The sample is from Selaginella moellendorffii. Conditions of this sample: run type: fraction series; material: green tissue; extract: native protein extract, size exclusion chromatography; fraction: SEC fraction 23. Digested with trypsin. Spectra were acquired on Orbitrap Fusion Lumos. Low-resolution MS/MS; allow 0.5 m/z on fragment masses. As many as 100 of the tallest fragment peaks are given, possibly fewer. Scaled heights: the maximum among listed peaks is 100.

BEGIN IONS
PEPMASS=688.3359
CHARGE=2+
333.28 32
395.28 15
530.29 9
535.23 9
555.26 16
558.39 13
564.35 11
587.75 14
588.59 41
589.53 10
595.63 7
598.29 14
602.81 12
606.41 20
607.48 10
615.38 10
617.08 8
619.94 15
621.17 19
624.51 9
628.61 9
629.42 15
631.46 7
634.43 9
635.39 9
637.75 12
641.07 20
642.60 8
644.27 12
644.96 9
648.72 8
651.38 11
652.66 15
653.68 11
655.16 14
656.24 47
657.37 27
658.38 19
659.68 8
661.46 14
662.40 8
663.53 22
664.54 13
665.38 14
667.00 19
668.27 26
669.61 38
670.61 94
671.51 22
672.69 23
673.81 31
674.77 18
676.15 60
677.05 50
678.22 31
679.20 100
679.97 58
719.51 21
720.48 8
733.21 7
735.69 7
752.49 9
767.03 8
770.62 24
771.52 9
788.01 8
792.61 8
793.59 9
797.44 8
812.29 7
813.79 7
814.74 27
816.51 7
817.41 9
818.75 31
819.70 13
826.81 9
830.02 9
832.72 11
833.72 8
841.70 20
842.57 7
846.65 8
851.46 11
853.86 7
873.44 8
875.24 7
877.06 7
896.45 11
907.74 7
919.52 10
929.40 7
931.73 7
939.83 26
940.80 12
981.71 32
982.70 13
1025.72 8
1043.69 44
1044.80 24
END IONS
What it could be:
* AEGHYVIASDWK, probability 99%
PTMs: none
Formula: C63H90N16O19
Theoretical neutral mass: 1374.6568 Da
Explained intensity: 28%
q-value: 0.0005
Precursor neutral mass: 1374.657 Da
Peaks accounted for:
333.28 → y2
606.41 → y5
719.51 → y6
818.75 → y7
981.71 → y8
588.59 → y10(2+)
395.28 → b4
558.39 → b5
770.62 → b7
841.70 → b8
1043.69 → b10
752.49 → b7-H2O
1025.72 → b10-H2O
679.20 → prec-H2O(2+)
607.48 → y5+i
720.48 → y6+i
771.52 → b7+i
819.70 → y7+i
842.57 → b8+i
982.70 → y8+i
1044.80 → b10+i